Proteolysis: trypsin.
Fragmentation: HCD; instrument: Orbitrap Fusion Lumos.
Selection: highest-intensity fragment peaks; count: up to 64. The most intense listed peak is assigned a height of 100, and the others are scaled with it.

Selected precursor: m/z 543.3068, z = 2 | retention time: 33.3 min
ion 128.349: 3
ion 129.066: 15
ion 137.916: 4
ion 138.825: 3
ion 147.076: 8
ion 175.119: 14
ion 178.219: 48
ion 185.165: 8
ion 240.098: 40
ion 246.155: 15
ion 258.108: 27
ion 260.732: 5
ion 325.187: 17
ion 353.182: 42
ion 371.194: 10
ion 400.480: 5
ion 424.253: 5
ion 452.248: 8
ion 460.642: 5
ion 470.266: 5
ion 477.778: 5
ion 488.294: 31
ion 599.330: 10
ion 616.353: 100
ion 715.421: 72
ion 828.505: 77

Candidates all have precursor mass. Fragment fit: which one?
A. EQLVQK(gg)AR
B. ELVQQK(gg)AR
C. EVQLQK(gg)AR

Answer: A

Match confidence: 99%
Peaks accounted for: 175.12 (y1); 246.16 (y2); 488.29 (y3); 616.35 (y4); 715.42 (y5); 828.51 (y6); 258.11 (b2); 371.19 (b3); 470.27 (b4); 599.33 (y4-NH3); 240.10 (b2-H2O); 353.18 (b3-H2O); 452.25 (b4-H2O)